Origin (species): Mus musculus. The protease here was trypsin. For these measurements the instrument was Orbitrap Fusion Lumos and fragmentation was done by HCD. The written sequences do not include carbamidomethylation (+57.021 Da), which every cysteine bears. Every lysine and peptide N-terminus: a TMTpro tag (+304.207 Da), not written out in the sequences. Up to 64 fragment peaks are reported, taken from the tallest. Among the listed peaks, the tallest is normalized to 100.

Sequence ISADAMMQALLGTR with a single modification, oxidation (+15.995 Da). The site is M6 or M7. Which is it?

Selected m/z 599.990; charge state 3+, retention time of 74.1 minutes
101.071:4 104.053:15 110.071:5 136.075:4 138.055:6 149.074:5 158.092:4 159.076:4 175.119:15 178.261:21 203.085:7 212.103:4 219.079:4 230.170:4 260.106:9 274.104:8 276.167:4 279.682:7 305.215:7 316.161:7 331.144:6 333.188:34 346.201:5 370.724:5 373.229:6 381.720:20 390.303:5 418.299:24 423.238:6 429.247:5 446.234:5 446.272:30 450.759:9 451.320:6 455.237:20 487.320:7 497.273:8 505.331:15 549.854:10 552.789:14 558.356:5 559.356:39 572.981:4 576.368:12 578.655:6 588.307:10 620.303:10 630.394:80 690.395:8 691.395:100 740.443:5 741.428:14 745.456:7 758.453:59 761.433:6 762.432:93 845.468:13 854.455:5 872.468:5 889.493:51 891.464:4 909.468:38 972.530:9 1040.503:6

The modified site is M6, giving ISADAM(ox)MQALLGTR. Looking at y8 at 889.493 and b6 at 909.468, the match is with M6, not with M7.

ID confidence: 0.99
Matched peaks:
Q immonium 101.07
M immonium 104.05
y1-17 158.09
int SA 159.08
y1 175.12
int AM(ox) 219.08
int MQ 260.11
int SAD 274.10
y2 276.17
whole tag 305.22
y3-17 316.16
int MQA 331.14
y3 333.19
y7-18^2 370.72
a1 390.30
b1 418.30
y4-17 429.25
y4 446.27
b2-18 487.32
b2 505.33
b3-18 558.36
y5 559.36
b3 576.37
precursor-64^3 578.66
y6 630.39
b4 691.40
y7-18 740.44
y7-17 741.43
y7 758.45
b5 762.43
b6-64 845.47
y8-17 872.47
y8 889.49
b6-18 891.46
b6 909.47
y9-64 972.53
b7 1040.50